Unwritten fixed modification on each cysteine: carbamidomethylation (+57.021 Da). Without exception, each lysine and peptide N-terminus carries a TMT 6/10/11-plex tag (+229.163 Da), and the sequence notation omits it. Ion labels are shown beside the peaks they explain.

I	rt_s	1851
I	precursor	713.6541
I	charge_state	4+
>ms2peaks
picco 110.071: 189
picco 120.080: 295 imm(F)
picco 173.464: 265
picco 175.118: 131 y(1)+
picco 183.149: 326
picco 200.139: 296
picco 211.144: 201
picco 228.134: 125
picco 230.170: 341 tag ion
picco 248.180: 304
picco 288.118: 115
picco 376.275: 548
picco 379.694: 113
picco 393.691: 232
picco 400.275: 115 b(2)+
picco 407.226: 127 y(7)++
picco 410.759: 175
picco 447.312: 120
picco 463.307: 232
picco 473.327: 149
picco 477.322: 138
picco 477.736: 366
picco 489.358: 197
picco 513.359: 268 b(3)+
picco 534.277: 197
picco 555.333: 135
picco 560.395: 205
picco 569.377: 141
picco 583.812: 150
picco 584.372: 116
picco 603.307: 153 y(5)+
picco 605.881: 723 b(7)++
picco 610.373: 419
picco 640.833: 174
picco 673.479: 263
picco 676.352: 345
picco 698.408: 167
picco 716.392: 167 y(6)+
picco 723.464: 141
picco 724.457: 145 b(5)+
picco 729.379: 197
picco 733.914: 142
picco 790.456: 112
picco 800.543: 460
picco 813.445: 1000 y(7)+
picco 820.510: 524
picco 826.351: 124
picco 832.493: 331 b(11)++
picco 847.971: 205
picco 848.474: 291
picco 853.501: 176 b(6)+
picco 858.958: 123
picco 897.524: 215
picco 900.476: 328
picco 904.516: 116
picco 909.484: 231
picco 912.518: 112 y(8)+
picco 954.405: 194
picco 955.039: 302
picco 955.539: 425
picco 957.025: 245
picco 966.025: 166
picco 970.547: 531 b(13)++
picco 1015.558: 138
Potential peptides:
1. AVIPNEKPLQDFEVPLEAVER [firm, 99%]
Calculated monoisotopic mass: 2850.5897 Da
Mass error: -0.8 ppm
Matched intensity: 29%
Bond coverage: 11 of 20
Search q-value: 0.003
Protein match: Endonuclease (CTHT_0069470, G0SHB9)
Taxon: Chaetomium thermophilum
Neutral mass: 2850.587 Da
Termini: one end was not made by the enzyme
Stretches of unproven order: A1-V2, P4-N5, P8-D11, F12-E13, E17-E20

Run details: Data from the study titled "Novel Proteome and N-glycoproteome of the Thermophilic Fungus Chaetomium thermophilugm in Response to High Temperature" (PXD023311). Origin (species): Thermochaetoides thermophila. Sample conditions: strain: CGMCC 3.17990; material: mycelium; medium: CCM medium; time: 3 days growth; temperature: 30, 50 and 55 °C mixed in one TMT set; fraction: 15. Cleavage enzyme: trypsin. Which instrument and fragmentation? Q Exactive Plus and HCD.